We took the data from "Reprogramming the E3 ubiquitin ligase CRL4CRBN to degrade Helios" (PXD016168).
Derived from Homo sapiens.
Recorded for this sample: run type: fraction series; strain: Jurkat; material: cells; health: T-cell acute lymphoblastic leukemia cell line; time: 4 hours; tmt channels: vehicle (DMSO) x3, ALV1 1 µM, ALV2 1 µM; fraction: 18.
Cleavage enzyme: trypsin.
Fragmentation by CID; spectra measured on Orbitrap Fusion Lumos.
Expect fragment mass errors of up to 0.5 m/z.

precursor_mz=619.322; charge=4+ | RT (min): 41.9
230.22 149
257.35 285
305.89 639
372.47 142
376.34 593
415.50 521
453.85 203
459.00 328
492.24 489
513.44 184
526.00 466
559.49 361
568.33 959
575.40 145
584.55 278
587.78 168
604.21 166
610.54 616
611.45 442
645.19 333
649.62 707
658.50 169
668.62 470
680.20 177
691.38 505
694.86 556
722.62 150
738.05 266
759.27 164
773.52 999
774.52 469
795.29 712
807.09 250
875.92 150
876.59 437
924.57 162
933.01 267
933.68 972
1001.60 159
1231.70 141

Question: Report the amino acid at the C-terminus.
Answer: Lysine [K].

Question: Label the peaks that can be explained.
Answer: 376.34 [y1 +K[TMT6plex]], 513.44 [y2 +H], 257.35 [y2++], 610.54 [y3 +P], 305.89 [y3++], 415.50 [y8+++], 680.20 [y9++ +D], 453.85 [y9+++], 492.24 [y10+++ +D], 795.29 [y11++ +D], 568.33 [y12+++ +I], 559.49 [b3 +[TMT6plex]-LSE], 658.50 [b4 +V], 773.52 [b5 +D], 1001.60 [b7 +ID], 1231.70 [b9 +DD], 759.27 [b11++ +ER], 875.92 [b13++ +PH], 584.55 [b13+++], 933.01 [b14++ +N], 774.52 [b5 iso1]

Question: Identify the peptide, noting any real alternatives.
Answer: [TMT6plex]-LSEVDIDDDERPHNPHK[TMT6plex]
Conf.: 99%